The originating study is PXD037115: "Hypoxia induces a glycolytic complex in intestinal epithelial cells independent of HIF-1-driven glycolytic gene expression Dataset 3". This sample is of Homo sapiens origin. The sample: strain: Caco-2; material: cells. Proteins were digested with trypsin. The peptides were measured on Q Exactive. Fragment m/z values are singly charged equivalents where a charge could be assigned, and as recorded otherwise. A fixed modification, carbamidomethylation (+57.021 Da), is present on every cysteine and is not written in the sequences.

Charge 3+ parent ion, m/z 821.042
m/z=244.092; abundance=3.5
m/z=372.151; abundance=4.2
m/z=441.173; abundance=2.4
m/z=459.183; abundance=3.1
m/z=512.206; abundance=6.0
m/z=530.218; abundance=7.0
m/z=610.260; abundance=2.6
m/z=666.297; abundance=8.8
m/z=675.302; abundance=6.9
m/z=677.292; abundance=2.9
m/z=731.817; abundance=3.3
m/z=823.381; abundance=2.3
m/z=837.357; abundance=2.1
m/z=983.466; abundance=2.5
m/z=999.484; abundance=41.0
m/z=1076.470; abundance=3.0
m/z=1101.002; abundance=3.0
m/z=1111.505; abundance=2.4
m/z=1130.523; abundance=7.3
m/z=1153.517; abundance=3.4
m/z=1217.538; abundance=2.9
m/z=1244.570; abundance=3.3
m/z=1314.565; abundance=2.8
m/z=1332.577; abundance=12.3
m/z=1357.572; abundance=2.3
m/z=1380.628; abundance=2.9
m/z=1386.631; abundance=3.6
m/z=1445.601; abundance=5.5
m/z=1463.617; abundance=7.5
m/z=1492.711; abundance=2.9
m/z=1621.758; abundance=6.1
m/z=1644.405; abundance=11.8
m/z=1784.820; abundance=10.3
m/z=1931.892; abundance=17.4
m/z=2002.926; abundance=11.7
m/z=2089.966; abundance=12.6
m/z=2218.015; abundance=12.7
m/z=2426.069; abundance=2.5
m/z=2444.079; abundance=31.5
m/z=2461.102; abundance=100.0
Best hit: DQQSAFYEILNMPNLNEEQR with a sodium ion in place of a proton (+21.982 Da); the site is not settled
Conf.: 90%
Protein: Immunoglobulin G-binding protein A (spa, P38507)
Interpreted peaks:
m/z=244.092; abundance=3.5; assignment=b2+
m/z=372.151; abundance=4.2; assignment=b3+
m/z=441.173; abundance=2.4; assignment=b4-H2O+
m/z=459.183; abundance=3.1; assignment=b4+
m/z=512.206; abundance=6.0; assignment=b5-H2O+
m/z=530.218; abundance=7.0; assignment=b5+
m/z=610.260; abundance=2.6; assignment=none
m/z=666.297; abundance=8.8; assignment=none
m/z=675.302; abundance=6.9; assignment=y5+
m/z=677.292; abundance=2.9; assignment=b6+
m/z=731.817; abundance=3.3; assignment=none
m/z=823.381; abundance=2.3; assignment=none
m/z=837.357; abundance=2.1; assignment=none
m/z=983.466; abundance=2.5; assignment=none
m/z=999.484; abundance=41.0; assignment=y8+
m/z=1076.470; abundance=3.0; assignment=none
m/z=1101.002; abundance=3.0; assignment=y18-NH3++
m/z=1111.505; abundance=2.4; assignment=none
m/z=1130.523; abundance=7.3; assignment=y9+
m/z=1153.517; abundance=3.4; assignment=none
m/z=1217.538; abundance=2.9; assignment=b10+
m/z=1244.570; abundance=3.3; assignment=y10+
m/z=1314.565; abundance=2.8; assignment=b11-NH3+
m/z=1332.577; abundance=12.3; assignment=none
m/z=1357.572; abundance=2.3; assignment=none
m/z=1380.628; abundance=2.9; assignment=none
m/z=1386.631; abundance=3.6; assignment=none
m/z=1445.601; abundance=5.5; assignment=b12-NH3+
m/z=1463.617; abundance=7.5; assignment=none
m/z=1492.711; abundance=2.9; assignment=none
m/z=1621.758; abundance=6.1; assignment=y13+
m/z=1644.405; abundance=11.8; assignment=none
m/z=1784.820; abundance=10.3; assignment=y14+
m/z=1931.892; abundance=17.4; assignment=y15+
m/z=2002.926; abundance=11.7; assignment=y16+
m/z=2089.966; abundance=12.6; assignment=y17+
m/z=2218.015; abundance=12.7; assignment=y18+
m/z=2426.069; abundance=2.5; assignment=none
m/z=2444.079; abundance=31.5; assignment=none
m/z=2461.102; abundance=100.0; assignment=precursor+